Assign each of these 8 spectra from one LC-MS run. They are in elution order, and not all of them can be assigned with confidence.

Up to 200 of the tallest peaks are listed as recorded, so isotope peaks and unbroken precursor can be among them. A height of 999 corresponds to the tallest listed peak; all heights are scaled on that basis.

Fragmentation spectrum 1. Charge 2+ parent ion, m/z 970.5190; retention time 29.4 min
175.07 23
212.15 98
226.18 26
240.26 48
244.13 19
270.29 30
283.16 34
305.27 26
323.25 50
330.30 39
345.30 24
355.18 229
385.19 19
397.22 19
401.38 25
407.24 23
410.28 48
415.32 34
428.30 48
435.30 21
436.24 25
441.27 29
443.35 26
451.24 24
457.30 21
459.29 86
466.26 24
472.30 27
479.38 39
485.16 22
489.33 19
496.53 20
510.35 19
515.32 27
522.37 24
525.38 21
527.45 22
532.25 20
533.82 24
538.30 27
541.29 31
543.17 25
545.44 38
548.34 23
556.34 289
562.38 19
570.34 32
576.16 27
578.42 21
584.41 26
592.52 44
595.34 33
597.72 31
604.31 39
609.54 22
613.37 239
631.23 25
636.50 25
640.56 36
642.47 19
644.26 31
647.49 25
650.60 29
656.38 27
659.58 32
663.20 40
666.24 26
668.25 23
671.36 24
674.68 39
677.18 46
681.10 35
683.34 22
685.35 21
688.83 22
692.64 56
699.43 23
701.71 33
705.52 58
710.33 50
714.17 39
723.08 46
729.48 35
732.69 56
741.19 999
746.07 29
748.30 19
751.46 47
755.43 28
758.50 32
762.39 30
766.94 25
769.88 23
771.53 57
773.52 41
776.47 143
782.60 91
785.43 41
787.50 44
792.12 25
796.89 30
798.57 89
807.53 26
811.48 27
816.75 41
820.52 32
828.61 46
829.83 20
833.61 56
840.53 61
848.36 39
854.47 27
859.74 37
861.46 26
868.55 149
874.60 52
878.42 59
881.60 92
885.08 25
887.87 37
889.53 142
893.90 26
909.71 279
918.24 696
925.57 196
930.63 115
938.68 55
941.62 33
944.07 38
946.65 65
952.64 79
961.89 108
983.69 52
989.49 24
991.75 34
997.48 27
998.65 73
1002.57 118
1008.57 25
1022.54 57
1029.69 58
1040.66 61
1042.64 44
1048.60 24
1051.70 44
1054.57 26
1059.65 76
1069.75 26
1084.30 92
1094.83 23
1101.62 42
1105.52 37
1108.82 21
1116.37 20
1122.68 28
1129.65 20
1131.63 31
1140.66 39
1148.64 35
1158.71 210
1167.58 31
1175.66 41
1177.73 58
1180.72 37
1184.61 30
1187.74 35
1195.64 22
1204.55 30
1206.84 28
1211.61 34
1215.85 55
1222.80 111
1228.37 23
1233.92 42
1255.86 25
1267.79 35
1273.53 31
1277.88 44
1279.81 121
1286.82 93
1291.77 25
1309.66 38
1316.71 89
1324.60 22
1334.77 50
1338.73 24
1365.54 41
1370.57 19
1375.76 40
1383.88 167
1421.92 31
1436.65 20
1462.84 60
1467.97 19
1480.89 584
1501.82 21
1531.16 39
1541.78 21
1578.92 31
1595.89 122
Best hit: [+57.0215]-MGVDPPKGVLLYGPPGTGK - low, 50%; or M[+57.0215]GVDPPKGVLLYGPPGTGK - very low, 20%
The fragments leave the site open.
Peak annotations for the leading candidate:
305.27 → y3
441.27 → y5-H2O
459.29 → y5
538.30 → y6-H2O
556.34 → y6
595.34 → y7-H2O
613.37 → y7
741.19 → y15²⁺
776.47 → y8
782.60 → b7
798.57 → y16²⁺
811.48 → a8
889.53 → y9
961.89 → p-H2O²⁺
1002.57 → y10
1051.70 → b10
1140.66 → y12-H2O
1158.71 → y12
1286.82 → y13
1383.88 → y14
1462.84 → y15-H2O
1480.89 → y15
1595.89 → y16

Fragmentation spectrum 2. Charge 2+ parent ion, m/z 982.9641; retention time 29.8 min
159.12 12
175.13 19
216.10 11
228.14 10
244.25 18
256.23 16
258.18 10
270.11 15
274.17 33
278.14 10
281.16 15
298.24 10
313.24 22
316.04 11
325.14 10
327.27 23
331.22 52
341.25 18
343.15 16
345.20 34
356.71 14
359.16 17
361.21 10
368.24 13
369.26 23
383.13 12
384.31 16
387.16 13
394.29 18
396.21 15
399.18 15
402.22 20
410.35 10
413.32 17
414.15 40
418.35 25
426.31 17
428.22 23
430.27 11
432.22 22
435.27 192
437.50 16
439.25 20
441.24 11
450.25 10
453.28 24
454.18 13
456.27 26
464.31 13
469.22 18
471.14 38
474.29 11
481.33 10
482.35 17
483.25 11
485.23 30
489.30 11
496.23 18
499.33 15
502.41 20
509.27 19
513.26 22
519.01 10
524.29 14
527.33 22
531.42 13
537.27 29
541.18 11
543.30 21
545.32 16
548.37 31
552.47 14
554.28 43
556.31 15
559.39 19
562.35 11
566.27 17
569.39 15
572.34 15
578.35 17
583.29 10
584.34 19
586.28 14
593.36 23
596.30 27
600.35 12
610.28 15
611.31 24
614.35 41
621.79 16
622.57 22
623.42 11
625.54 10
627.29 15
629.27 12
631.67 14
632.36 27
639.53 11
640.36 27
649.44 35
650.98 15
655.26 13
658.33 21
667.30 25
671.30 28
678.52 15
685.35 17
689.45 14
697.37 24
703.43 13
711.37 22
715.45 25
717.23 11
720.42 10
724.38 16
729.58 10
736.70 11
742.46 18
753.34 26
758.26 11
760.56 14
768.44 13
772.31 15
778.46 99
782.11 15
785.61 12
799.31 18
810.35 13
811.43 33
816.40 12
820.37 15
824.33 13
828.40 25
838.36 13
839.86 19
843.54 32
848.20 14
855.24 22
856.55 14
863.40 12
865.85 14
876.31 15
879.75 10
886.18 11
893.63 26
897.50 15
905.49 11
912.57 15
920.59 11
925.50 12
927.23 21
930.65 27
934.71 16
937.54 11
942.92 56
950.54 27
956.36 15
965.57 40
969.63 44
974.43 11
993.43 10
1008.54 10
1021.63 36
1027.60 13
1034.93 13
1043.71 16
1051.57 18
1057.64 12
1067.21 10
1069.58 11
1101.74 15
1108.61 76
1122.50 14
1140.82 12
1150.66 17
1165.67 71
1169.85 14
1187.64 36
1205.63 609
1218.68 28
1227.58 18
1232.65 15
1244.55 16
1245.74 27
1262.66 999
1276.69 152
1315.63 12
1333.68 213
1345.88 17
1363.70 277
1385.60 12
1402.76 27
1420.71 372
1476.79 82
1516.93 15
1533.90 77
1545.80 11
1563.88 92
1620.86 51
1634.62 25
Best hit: SADASLSAPGSAD[+57.0215]ETIPYR - moderate, 75%
Peak annotations:
274.17 → b3
327.27 → b4-H2O
345.20 → b4
414.15 → b5-H2O
418.35 → y3-NH3
432.22 → b5
435.27 → y3
527.33 → b6-H2O
548.37 → y4
614.35 → b7-H2O
632.36 → b7
649.44 → y5
778.46 → y6
950.54 → y7
1021.63 → y8
1108.61 → y9
1165.67 → y10
1187.64 → b13
1245.74 → y11-NH3
1262.66 → y11
1333.68 → y12
1402.76 → y13-H2O
1420.71 → y13
1533.90 → y14
1620.86 → y15

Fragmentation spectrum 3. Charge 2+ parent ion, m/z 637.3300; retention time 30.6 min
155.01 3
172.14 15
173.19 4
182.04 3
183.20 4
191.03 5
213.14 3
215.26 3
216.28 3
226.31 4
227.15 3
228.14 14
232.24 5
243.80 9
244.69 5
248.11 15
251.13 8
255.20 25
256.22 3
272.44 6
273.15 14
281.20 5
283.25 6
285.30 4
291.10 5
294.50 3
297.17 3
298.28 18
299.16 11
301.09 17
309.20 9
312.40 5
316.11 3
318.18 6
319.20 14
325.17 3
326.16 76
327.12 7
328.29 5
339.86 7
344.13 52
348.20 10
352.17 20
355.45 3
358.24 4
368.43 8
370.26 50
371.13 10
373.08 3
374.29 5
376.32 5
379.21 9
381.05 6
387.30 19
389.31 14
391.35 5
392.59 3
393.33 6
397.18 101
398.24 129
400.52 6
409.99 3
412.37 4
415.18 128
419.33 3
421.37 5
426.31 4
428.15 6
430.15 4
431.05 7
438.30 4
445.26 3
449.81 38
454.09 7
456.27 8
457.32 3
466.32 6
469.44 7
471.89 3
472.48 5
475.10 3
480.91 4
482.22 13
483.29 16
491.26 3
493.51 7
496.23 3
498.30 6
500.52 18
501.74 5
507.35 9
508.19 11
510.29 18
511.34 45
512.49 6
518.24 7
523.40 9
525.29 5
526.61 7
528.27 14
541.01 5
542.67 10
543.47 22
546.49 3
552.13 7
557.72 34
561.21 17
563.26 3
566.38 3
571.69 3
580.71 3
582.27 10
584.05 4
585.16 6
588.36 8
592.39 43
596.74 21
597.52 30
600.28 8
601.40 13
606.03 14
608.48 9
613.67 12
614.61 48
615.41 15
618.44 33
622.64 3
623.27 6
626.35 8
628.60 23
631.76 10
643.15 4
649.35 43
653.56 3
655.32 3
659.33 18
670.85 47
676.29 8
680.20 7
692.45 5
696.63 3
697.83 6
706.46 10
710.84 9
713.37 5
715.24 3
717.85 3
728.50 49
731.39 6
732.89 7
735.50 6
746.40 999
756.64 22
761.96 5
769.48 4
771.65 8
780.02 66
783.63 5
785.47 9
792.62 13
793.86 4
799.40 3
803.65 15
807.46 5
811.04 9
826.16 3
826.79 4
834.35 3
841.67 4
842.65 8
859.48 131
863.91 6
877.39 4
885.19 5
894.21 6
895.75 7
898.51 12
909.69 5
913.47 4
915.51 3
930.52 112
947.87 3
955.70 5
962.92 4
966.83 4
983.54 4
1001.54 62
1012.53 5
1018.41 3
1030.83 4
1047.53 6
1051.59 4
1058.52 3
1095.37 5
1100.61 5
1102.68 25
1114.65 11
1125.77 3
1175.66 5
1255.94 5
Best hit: [+57.0215]-GGTAAIPGPFGSGK - low, 60%
Peak annotations:
255.20 → b3-H2O
326.16 → b4-H2O
344.13 → b4
397.18 → b5-H2O
398.24 → b5-NH3
415.18 → b5
511.34 → b6-NH3
512.49 → b6-NH3 M+1
592.39 → y6
649.35 → y7
728.50 → y8-H2O
746.40 → y8
859.48 → y9
930.52 → y10
1001.54 → y11
1102.68 → y12

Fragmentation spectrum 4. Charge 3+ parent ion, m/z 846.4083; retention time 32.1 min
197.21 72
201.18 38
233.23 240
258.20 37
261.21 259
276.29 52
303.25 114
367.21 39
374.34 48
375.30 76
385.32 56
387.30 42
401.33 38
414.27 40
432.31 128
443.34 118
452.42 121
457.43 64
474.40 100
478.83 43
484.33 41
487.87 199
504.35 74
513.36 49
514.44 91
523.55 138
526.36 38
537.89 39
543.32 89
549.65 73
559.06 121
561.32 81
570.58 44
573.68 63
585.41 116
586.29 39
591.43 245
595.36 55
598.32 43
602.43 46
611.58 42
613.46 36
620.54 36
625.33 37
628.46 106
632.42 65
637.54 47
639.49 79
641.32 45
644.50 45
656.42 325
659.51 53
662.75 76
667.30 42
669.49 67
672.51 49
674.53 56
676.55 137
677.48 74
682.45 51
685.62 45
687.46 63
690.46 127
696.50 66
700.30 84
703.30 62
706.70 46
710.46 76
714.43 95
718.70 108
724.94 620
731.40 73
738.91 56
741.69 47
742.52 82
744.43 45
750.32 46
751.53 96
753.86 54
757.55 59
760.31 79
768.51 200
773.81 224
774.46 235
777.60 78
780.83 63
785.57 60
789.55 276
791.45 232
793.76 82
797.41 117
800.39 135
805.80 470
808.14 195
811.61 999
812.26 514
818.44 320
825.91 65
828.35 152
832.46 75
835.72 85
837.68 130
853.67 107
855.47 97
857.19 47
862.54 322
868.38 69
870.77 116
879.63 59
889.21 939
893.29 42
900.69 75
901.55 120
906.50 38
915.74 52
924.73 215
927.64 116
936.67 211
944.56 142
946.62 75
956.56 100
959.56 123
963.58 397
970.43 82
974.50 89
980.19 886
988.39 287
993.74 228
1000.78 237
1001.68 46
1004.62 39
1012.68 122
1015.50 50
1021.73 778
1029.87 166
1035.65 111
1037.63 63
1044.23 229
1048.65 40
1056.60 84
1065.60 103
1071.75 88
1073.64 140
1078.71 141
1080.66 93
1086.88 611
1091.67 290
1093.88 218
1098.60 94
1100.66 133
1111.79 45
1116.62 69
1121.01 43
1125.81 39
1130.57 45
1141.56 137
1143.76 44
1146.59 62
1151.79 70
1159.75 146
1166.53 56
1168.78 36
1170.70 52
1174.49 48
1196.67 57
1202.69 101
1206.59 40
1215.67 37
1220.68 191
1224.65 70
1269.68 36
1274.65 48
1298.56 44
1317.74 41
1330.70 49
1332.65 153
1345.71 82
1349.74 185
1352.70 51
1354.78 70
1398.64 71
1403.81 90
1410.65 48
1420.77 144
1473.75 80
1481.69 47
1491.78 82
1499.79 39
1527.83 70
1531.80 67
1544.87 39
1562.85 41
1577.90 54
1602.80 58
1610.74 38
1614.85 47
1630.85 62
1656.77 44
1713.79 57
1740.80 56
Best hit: QTATEAETAAAAAEEQTATVSEVTR selected as M+1 - very high, 99%
Mods: none
Matched intensity: 17%
Peak annotations:
258.20 → y2-H2O
276.29 → y2
375.30 → y3
504.35 → y4
559.06 → b12²⁺
585.41 → b13-H2O²⁺ or b6-NH3
591.43 → y5
602.43 → b6
690.46 → y6
714.43 → b15-H2O²⁺ or b7-NH3
731.40 → b7
774.46 → y7-NH3
791.45 → y7
832.46 → b8
862.54 → y8
956.56 → b10-H2O
963.58 → y9
974.50 → b10
1073.64 → y10-H2O
1091.67 → y10
1098.60 → b12-H2O
1116.62 → b12
1202.69 → y11-H2O
1220.68 → y11
1332.65 → y12-NH3
1349.74 → y12
1420.77 → y13
1473.75 → y14-H2O
1491.78 → y14
1562.85 → y15

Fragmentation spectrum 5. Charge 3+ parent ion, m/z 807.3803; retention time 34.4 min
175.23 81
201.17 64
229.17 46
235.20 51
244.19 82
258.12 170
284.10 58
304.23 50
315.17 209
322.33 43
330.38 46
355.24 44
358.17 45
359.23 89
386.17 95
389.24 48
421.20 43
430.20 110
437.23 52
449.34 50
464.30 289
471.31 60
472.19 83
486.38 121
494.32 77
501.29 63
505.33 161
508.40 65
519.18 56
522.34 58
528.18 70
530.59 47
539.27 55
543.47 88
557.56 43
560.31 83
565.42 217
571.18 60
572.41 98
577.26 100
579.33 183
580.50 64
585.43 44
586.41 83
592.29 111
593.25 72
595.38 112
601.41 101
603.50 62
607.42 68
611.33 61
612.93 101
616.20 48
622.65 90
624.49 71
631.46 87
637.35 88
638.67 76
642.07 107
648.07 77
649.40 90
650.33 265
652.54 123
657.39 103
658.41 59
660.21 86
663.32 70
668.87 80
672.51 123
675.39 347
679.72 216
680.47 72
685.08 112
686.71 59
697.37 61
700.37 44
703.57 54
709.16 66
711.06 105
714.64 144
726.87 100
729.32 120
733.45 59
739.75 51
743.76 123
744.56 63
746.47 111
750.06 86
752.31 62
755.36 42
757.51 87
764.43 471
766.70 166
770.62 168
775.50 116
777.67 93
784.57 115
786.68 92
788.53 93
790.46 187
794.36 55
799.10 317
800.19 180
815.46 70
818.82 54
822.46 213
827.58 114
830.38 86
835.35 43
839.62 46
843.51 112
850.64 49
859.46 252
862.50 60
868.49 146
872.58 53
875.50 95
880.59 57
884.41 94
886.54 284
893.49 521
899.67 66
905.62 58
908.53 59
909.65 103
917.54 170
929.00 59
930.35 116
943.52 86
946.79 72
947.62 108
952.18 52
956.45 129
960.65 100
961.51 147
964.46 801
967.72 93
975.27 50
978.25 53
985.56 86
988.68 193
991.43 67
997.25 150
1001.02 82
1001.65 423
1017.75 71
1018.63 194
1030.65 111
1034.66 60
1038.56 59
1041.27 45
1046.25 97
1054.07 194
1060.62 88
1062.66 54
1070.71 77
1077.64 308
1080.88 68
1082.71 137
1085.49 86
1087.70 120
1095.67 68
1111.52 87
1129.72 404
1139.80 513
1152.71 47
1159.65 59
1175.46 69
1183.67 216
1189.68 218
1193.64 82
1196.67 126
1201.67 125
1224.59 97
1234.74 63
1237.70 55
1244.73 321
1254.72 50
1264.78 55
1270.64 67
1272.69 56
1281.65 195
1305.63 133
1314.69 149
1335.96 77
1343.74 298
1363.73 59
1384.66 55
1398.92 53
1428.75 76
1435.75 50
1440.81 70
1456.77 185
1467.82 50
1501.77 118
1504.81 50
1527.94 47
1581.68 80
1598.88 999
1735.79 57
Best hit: [+57.0215]-AADADAIHPGYGFLAENADFAAR - very low, 25%; or AAD[+57.0215]ADAIHPGYGFLAENADFAAR - very low, 25%; or AADAD[+57.0215]AIHPGYGFLAENADFAAR - very low, 20%
The fragments leave the site open.
Peak annotations for the leading candidate:
175.23 → y1
229.17 → y2-NH3
315.17 → b3
386.17 → b4
464.30 → y4
501.29 → b5
572.41 → b6
579.33 → y5
580.50 → y5 M+1
612.93 → y11²⁺
650.33 → y6
657.39 → a7
672.51 → b13²⁺
764.43 → y7
822.46 → b8
868.49 → y16²⁺
875.50 → y8-H2O
893.49 → y8
960.65 → y18²⁺
964.46 → y9
1060.62 → y10-NH3
1077.64 → y10
1196.67 → b12
1224.59 → y11
1281.65 → y12
1343.74 → b13
1456.77 → b14
1501.77 → y14
1598.88 → y15
1735.79 → y16

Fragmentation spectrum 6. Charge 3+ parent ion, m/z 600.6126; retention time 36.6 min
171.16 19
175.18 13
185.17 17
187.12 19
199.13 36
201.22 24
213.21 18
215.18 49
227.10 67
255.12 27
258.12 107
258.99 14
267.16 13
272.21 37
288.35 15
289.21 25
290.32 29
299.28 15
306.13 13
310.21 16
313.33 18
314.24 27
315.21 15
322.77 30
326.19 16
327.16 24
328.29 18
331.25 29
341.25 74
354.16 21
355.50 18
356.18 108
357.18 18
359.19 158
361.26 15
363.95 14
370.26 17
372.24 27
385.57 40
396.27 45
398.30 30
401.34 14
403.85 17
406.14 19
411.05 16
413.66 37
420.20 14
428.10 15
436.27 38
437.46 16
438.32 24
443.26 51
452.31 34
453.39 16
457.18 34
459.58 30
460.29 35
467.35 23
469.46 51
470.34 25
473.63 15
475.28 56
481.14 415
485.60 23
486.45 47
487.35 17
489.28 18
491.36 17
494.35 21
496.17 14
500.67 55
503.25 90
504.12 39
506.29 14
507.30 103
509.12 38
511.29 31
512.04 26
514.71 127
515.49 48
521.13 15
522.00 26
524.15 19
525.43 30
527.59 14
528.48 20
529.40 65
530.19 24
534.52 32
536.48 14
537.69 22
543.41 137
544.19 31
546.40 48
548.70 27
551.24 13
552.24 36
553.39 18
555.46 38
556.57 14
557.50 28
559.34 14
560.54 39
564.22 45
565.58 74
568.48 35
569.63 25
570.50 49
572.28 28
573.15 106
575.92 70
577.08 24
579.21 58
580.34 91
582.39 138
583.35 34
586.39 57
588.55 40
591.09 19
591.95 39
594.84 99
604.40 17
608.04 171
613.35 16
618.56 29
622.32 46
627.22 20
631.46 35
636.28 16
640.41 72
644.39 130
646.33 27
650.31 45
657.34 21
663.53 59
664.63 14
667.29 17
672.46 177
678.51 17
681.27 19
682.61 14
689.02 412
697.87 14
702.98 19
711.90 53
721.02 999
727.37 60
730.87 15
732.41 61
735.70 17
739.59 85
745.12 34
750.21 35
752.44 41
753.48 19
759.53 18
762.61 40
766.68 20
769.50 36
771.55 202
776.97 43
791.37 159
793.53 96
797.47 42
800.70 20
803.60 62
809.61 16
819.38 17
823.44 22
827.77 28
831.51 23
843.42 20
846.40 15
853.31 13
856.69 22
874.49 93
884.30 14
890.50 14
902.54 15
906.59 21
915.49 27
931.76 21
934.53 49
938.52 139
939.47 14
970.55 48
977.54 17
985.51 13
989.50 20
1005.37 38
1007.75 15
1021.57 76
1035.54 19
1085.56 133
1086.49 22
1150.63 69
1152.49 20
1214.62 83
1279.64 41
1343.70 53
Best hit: SGLTPEEFFFHAM[+15.9949]GGR selected as M+1 - very high, 99%
Mods: oxidation on M13
Matched intensity: 36%
Peak annotations:
258.12 → b3
289.21 → y3
341.25 → b4-H2O
359.19 → b4
436.27 → y4
438.32 → b5-H2O
481.14 → y12³⁺
507.30 → y5
514.71 → y13³⁺
543.41 → y9²⁺
608.04 → y10²⁺
644.39 → y6
672.46 → y11²⁺
721.02 → y12²⁺
771.55 → y13²⁺
791.37 → y7
938.52 → y8
939.47 → y8 M+1
1085.56 → y9
1086.49 → y9 M+1
1214.62 → y10
1343.70 → y11

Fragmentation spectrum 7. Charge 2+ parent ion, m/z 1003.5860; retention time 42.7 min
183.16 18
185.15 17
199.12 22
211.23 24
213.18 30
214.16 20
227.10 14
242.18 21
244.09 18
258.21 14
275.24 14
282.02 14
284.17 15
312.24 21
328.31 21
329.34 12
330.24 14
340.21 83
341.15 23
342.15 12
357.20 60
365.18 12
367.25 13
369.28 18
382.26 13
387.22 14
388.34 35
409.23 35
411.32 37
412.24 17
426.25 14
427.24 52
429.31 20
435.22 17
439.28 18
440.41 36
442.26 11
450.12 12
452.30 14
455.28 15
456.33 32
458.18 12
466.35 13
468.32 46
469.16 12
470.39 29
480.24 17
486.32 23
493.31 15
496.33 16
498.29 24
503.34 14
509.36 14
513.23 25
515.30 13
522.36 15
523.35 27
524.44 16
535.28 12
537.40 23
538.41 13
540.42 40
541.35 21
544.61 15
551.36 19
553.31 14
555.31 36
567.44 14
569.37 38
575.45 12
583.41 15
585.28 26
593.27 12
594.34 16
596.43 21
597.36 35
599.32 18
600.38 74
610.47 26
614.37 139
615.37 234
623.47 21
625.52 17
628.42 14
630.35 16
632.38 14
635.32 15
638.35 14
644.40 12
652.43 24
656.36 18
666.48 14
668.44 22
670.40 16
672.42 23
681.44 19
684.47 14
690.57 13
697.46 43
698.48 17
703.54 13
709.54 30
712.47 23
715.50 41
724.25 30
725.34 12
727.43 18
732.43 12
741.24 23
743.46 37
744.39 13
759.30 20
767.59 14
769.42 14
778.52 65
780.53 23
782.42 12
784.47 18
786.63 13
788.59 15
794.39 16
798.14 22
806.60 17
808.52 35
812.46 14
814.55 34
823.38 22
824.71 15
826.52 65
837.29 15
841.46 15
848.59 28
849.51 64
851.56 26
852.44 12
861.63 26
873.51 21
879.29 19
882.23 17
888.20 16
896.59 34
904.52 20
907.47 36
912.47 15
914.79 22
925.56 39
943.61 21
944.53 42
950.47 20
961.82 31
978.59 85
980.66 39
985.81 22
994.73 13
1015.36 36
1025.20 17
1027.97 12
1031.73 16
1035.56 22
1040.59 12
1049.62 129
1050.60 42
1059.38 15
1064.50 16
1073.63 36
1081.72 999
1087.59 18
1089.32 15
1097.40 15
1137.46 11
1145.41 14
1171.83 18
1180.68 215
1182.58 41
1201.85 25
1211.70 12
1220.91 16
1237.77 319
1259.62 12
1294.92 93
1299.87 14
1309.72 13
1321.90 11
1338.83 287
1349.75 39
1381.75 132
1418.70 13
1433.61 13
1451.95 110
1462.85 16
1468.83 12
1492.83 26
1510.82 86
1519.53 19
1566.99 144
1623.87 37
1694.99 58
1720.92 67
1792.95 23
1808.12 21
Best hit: unidentified

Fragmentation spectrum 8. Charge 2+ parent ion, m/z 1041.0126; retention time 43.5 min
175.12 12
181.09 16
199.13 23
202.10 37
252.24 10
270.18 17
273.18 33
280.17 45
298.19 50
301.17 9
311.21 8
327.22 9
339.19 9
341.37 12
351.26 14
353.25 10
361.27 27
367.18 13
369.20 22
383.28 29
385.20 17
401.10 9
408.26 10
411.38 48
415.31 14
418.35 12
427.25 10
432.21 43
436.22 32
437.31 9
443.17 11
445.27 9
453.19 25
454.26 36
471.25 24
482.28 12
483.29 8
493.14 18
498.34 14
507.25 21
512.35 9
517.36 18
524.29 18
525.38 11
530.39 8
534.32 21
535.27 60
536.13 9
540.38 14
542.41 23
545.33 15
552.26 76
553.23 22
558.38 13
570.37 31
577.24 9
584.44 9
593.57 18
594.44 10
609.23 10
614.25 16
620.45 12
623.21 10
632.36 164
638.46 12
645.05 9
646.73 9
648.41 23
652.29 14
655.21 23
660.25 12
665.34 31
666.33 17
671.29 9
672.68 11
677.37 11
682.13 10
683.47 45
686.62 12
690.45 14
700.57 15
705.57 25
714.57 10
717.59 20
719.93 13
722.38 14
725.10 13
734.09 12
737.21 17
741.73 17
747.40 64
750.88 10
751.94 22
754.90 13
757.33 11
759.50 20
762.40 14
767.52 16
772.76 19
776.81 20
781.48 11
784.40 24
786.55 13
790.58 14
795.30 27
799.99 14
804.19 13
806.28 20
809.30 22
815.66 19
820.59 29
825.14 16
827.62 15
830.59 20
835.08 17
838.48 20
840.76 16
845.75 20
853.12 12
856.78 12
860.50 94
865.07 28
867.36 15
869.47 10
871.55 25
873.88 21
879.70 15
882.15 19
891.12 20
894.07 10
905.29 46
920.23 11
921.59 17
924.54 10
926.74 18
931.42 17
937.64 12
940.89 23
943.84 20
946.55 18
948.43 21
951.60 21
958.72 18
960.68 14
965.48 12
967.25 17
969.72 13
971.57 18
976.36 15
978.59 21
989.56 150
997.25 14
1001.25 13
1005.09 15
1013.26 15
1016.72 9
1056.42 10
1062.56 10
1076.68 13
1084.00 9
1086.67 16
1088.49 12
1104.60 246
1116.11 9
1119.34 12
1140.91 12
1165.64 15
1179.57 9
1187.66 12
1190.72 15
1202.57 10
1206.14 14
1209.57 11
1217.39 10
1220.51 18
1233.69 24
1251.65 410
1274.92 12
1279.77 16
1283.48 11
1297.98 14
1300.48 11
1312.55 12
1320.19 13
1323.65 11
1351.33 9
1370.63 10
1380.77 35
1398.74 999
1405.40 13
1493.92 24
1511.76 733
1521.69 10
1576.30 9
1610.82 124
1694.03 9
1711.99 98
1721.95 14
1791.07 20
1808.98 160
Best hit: SNAPTVIFFDEIDSIAGQ[+0.9840]R - high, 95%
Mods: deamidation on Q18
Matched intensity: 58%
Peak annotations:
202.10 → b2
273.18 → b3
361.27 → y3
432.21 → y4
453.19 → b5-H2O
454.26 → b5-NH3
471.25 → b5
542.41 → a6
552.26 → b6-H2O
570.37 → b6
632.36 → y6
665.34 → b7-H2O
666.33 → b7-H2O M+1
683.47 → b7
747.40 → y7
860.50 → y8
989.56 → y9
1104.60 → y10
1233.69 → y11-H2O
1251.65 → y11
1380.77 → y12-H2O
1398.74 → y12
1493.92 → y13-H2O
1511.76 → y13
1610.82 → y14
1711.99 → y15
1808.98 → y16

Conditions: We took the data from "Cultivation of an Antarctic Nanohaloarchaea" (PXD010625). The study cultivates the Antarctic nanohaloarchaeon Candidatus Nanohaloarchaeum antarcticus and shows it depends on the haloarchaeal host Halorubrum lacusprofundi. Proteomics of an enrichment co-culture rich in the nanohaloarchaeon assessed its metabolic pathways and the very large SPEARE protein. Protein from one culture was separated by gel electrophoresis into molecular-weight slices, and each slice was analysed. Conditions of this sample: run type: fraction series; organism: Candidatus Nanohaloarchaeum antarcticus with Halorubrum lacusprofundi (enrichment co-culture); material: cells (whole cell protein extract); extract: SDS-PAGE gel slice, in-gel trypsin digest; fraction: gel slice 95-175 kDa. Digestion of the proteins employed trypsin. The instrument in this experiment was Orbitrap Fusion Lumos. Low-resolution MS/MS; allow 0.5 m/z on fragment masses.